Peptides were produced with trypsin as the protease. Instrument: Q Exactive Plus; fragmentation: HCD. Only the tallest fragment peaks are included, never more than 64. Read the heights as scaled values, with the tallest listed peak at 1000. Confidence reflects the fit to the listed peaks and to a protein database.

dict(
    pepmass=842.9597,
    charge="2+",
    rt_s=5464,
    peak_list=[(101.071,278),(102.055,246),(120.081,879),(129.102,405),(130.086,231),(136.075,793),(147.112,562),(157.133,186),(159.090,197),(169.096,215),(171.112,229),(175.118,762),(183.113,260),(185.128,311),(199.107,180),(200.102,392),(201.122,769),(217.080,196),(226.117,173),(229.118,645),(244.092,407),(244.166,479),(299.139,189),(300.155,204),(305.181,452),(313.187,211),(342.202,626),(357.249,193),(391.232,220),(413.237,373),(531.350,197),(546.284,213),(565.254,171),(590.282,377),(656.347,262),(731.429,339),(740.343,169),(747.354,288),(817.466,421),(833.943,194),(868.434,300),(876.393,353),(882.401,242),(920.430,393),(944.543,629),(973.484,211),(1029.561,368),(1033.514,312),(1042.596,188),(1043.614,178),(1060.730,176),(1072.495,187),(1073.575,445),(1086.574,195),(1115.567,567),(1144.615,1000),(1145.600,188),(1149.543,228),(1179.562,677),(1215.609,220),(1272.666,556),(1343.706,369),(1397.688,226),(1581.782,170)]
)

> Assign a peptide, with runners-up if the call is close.
LDLAQAENVAELISAK
Posterior probability: 99%

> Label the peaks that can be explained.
{"Q immonium": 101.071, "E immonium": 102.055, "y1-18": 129.102, "y1-17": 130.086, "y1": 147.112, "a2": 201.122, "b2": 229.118, "DLA internal": 300.155, "y3": 305.181, "LAQ internal": 313.187, "b3": 342.202, "b4": 413.237, "y5": 531.350, "y7": 731.429, "precursor-18^2": 833.943, "y9": 944.543, "y10": 1073.575, "y11": 1144.615, "y12": 1272.666, "y13": 1343.706}

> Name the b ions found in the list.
b2, b3 and b4.

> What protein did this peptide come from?
TrmE-type G domain-containing protein (AXG93_4620s1750, A0A176VX28), residues 213 to 228; it is shared, with other genes numbering 1.

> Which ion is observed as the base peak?
m/z 1144.615 = y11; the last 11 residues (AENVAELISAK), charge 1+.